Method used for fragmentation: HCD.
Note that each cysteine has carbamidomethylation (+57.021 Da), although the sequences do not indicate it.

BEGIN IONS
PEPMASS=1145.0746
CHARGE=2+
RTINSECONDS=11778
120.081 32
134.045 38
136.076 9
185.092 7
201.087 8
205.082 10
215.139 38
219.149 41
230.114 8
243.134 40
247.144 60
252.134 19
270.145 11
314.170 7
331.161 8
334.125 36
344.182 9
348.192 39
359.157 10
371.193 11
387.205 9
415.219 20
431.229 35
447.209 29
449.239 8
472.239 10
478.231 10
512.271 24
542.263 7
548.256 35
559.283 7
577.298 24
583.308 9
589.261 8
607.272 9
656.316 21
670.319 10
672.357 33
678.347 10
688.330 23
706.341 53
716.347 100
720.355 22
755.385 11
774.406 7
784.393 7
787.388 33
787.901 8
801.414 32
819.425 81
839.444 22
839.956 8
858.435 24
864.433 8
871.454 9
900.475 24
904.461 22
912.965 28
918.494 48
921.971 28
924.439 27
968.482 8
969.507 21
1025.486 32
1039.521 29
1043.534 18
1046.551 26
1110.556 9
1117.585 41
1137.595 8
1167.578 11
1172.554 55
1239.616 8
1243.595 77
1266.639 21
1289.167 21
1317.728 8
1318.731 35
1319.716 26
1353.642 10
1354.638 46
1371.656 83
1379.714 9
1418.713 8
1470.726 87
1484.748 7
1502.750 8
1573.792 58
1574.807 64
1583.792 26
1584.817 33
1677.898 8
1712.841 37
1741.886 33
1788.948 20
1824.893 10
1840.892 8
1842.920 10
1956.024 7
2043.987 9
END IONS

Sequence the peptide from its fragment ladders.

The precursor ion at m/z 1145.0746 carries charge 2+, so its neutral mass is 2288.135 Da.

y series from the C-terminal end, starting value H2O + H+ (19.018):
y1 134.045: +115.027 = D
y2 205.082: +71.037 = A
y3 334.125: +129.043 = E
y4 447.209: +113.084 = L/I
y5 548.256: +101.047 = T
y7 716.347: +168.091 = perhaps A + P (order unknown)
y8 787.388: +71.041 = A
y9 924.439: +137.051 = H
y10 1025.486: +101.047 = T
y11 1172.554: +147.068 = F
y12 1243.595: +71.041 = A
y13 1371.656: +128.061 = Q
y14 1470.726: +99.070 = V
y15 1583.792: +113.066 = L/I
y16 1712.841: +129.049 = E
y17 1840.892: +128.051 = Q
From the last y ion up to MH+: 448.25 = an open gap

Reading the b ions from the N-terminus, with a proton (1.007) as the start:
b2 247.144: +246.137 = perhaps F + V (order unknown)
b3 348.192: +101.048 = T
b4 449.239: +101.047 = T
b5 577.298: +128.059 = Q
b6 706.341: +129.043 = E
b7 819.425: +113.084 = L/I
b8 918.494: +99.069 = V
b9 1046.551: +128.057 = Q
b10 1117.585: +71.034 = A
b 1502.750: +385.165 = an open gap
b 1573.792: +71.042 = A
b 1741.886: +168.094 = perhaps A + P (order unknown)
b 1842.920: +101.034 = T
b 1956.024: +113.104 = L/I
Remainder from the last b ion to MH+ minus water: 315.11 = perhaps E + W (order unknown)

Together the steps give {246.137}TTQELVQAFTHA{168.094}TLEAD, with each open stretch written as its mass. Any L could be I.

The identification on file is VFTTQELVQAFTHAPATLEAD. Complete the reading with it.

VF accounts for the 246.137 gap (calc. 246.137).
PA accounts for the 168.094 gap (calc. 168.090).
Its calculated mass is 2288.132 Da, and the precursor gives 2288.135.

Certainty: near certain
Explained peaks: immonium F = 120.081; y1 = 134.045; int(EA) = 201.087; y2 = 205.082; int(TL) = 215.139; a2 = 219.149; int(TQ) = 230.114; int(EL) = 243.134; b2 = 247.144; int(PAT-H2O) = 252.134; int(PAT) = 270.145; int(LEA) = 314.170; int(TTQ) = 331.161; y3 = 334.125; int(TLE) = 344.182; b3 = 348.192; int(TQE) = 359.157; int(QEL) = 371.193; int(ATLE) = 415.219; b4-H2O = 431.229; y4 = 447.209; b4 = 449.239; int(TQEL) = 472.239; int(FTTQ) = 478.231; int(PATLE) = 512.271; y5 = 548.256; b5-H2O = 559.283; b5 = 577.298; int(PATLEA) = 583.308; a6 = 678.347; b6-H2O = 688.330; b6 = 706.341; y7 = 716.347; y8 = 787.388; b7-H2O = 801.414; b7 = 819.425; b16^2 = 871.454; b8-H2O = 900.475; b17-H2O^2 = 912.965; b8 = 918.494; b17^2 = 921.971; y9 = 924.439; b18-H2O^2 = 969.507; y10 = 1025.486; b9 = 1046.551; b10 = 1117.585; y11 = 1172.554; y12 = 1243.595; y13-H2O = 1353.642; y13-NH3 = 1354.638; y13 = 1371.656; y14 = 1470.726; b13-H2O = 1484.748; b13 = 1502.750; b14 = 1573.792; b14 iso1 = 1574.807; y15 = 1583.792; y16 = 1712.841; b16 = 1741.886; y17 = 1840.892; b17 = 1842.920; b18 = 1956.024